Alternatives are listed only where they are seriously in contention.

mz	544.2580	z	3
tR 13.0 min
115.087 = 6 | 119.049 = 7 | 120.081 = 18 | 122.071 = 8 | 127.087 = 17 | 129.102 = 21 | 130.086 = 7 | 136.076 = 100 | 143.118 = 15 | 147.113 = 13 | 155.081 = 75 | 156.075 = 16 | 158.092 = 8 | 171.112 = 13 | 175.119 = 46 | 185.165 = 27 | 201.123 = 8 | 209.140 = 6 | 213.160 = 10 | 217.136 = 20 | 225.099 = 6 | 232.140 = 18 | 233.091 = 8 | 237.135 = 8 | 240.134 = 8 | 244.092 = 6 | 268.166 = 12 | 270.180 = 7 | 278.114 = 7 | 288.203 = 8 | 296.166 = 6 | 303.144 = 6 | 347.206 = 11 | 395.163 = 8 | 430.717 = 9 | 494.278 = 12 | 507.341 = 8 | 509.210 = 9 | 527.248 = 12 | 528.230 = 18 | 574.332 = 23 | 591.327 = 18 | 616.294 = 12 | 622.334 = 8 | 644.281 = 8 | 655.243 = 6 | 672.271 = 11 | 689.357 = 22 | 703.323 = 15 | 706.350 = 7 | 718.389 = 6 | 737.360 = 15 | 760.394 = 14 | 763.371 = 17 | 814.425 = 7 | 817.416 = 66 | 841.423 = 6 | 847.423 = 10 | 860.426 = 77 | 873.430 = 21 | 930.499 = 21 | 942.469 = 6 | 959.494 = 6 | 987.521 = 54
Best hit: YNEQHVPGS[Formyl]PFTAR, probability 0.90
Mods: formylation on S9 | Formula: C72H103N21O23 | Calculated monoisotopic mass: 1629.7536 Da | Mass error: -0.9 ppm | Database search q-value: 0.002 | From protein: Filamin-A (FLNA, P21333) | Position in protein: 1938-1951 | Taxon: Homo sapiens | Precursor neutral mass: 1629.752 Da | Order not fixed by the main ion series: Y1-N2, E3-H5, T12-A13
Explained peaks: 120.081: immonium F, 136.076: immonium Y, 158.092: y1-NH3, 175.119: y1, 278.114: b2, 296.166: y5²⁺, 347.206: y3, 430.717: y8²⁺, 494.278: y4, 509.210: internal-NEQH, 591.327: y5, 644.281: a5, 655.243: b5-NH3, 672.271: b5, 706.350: y6, 763.371: y7, 860.426: y8, 942.469: y9-NH3, 959.494: y9

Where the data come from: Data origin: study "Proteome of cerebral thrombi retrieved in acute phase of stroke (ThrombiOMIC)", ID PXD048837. Biological source: Homo sapiens. Experimental condition: material: cerebral thrombus; clinical group: acute ischemic stroke with large vessel occlusion; treatment: mechanical thrombectomy; extract: gel portion 130-40 kDa, in-gel tryptic digest. Proteins were cut into peptides with trypsin. Run on Q Exactive, fragmented with HCD.